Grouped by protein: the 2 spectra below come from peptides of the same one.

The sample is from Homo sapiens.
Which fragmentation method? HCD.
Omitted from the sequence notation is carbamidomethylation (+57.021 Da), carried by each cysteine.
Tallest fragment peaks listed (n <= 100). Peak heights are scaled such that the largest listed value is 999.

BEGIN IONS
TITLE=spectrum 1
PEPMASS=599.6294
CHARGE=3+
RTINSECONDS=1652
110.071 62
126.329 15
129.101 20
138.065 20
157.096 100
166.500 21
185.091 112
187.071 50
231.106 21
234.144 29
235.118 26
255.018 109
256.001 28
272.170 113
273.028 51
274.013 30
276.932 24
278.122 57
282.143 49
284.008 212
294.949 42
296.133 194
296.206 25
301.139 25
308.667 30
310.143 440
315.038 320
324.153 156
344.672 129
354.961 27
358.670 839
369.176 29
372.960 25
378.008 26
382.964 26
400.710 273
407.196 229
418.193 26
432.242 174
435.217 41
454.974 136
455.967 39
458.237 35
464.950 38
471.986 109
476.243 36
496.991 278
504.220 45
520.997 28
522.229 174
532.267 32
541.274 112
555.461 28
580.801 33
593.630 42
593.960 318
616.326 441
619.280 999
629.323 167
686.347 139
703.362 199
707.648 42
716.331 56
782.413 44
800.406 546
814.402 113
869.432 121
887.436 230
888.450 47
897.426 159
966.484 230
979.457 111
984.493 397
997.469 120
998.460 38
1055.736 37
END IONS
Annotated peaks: 234.144 is y2; 432.242 is y4; 616.326 is y6; 308.667 is y6++; 703.362 is y7; 800.406 is y8; 400.710 is y8++; 887.436 is y9; 984.493 is y10; 541.274 is y11++; 296.133 is b3; 522.229 is b5; 619.280 is b6; 310.143 is b6++; 716.331 is b7; 358.670 is b7++; 407.196 is b8++; 997.469 is b10; 129.101 is y1-H2O; 869.432 is y9-H2O; 435.217 is y9-H2O++; 966.484 is y10-H2O; 532.267 is y11-H2O++; 580.801 is y12-H2O++; 629.323 is y13-H2O++; 278.122 is b3-H2O; 504.220 is b5-H2O; 301.139 is b6-H2O++; 979.457 is b10-H2O; 593.630 is prec-H2O+++; 157.096 is internal PS-CO; 185.091 is internal PS; 235.118 is internal HP; 282.143 is internal PPS; 324.153 is internal PEP; 369.176 is internal PSPS; 110.071 is immonium H
Putative peptide: SAHPEPPPPSPSPSPTSK
Estimated confidence: 99%
Competing matches: n/a

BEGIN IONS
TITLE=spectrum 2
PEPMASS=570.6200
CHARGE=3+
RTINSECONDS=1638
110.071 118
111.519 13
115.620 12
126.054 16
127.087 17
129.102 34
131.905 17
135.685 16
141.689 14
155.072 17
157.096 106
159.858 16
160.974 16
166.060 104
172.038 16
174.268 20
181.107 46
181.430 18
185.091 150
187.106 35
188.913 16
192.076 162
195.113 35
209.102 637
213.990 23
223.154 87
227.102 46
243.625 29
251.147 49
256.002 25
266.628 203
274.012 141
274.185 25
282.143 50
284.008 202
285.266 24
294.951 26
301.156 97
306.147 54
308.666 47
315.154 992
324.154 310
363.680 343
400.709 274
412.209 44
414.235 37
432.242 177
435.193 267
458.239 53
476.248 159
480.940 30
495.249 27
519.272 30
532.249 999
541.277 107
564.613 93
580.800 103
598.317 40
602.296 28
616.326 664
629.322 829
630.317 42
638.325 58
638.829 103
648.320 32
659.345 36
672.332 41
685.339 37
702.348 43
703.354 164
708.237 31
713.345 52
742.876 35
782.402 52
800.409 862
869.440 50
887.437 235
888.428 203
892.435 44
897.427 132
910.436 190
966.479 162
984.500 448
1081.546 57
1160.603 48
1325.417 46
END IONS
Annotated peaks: 432.242 is y4; 519.272 is y5; 616.326 is y6; 308.666 is y6++; 703.354 is y7; 800.409 is y8; 400.709 is y8++; 887.437 is y9; 984.500 is y10; 1081.546 is y11; 541.277 is y11++; 638.325 is y13++; 209.102 is b2; 435.193 is b4; 532.249 is b5; 266.628 is b5++; 315.154 is b6++; 363.680 is b7++; 412.209 is b8++; 910.436 is b9; 129.102 is y1-H2O; 414.235 is y4-H2O; 598.317 is y6-H2O; 782.402 is y8-H2O; 966.479 is y10-H2O; 580.800 is y12-H2O++; 629.322 is y13-H2O++; 306.147 is b6-H2O++; 181.107 is a2; 564.613 is prec-H2O+++; 157.096 is internal PS-CO; 185.091 is internal PS; 195.113 is internal PP; 227.102 is internal PE; 282.143 is internal PPS; 324.154 is internal PEP; 476.248 is internal PPPPS; 110.071 is immonium H
Putative peptide: AHPEPPPPSPSPSPTSK
Estimated confidence: 99%
Competing matches: n/a

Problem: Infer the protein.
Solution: Macrosialin (CD68, P34810).

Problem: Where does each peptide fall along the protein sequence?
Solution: SAHPEPPPPSPSPSPTSK (137-154), AHPEPPPPSPSPSPTSK (138-154).

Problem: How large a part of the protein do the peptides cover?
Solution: Coverage = 18/354 residues = 5%.